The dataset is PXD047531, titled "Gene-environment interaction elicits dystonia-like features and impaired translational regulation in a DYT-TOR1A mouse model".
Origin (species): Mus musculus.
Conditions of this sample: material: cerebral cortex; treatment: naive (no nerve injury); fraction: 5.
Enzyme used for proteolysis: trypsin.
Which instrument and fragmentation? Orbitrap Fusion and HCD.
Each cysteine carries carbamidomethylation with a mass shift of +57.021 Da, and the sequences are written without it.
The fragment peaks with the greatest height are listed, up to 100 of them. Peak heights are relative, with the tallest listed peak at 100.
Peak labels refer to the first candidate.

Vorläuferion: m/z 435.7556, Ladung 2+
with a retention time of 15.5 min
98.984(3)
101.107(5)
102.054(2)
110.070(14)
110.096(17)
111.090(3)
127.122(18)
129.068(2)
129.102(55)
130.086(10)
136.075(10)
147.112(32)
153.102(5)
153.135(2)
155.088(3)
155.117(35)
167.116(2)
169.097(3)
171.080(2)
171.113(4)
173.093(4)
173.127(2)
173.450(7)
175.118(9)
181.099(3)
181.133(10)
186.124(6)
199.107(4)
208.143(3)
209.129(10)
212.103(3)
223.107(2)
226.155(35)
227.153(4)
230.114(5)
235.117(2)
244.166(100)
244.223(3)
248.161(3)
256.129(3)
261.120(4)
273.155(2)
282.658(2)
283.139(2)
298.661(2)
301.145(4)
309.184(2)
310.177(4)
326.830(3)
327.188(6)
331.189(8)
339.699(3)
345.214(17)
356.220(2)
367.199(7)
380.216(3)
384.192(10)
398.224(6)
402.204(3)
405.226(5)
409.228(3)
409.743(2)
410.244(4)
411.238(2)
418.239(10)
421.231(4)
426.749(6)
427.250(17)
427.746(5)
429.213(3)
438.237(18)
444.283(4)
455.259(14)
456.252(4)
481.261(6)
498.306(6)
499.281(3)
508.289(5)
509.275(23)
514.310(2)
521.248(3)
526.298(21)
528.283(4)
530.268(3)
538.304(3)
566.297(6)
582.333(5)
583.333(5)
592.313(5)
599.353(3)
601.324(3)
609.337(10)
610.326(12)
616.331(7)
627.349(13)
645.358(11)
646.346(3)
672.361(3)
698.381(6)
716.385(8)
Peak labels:
147.11,y1+ +K
244.17,y2+ +P
345.21,y3+ +T
645.36,y7+
716.39,y8+ +A
155.12,b1+ +(+26)-K
226.16,b2+ +A
455.26,b5+ +TGA
526.30,b6+ +A
627.35,b7+ +T
129.10,y1-H2O+
130.09,y1-NH3+
698.38,y8-H2O+
208.14,b2-H2O+
209.13,b2-NH3+
310.18,b3-NH3+
367.20,b4-NH3+
438.24,b5-NH3+
508.29,b6-H2O+
509.28,b6-NH3+
609.34,b7-H2O+
610.33,b7-NH3+
127.12,a1+
498.31,a6+
599.35,a7+
426.75,precursor-H2O++
427.25,precursor-NH3++
171.11,internal TP-CO
173.09,internal AT
181.10,internal TP-H2O
199.11,internal TP
212.10,internal ATG-H2O
230.11,internal ATG
101.11,K immonium
Hits:
1. (+26)-KATGAATPK	90%
Mods: an acetaldehyde adduct on the N-terminus
Theoretical neutral mass: 869.4971 Da
Mass error: -0.5 ppm
Neutral mass: 869.497 Da
Stretches of unproven order: T3-A5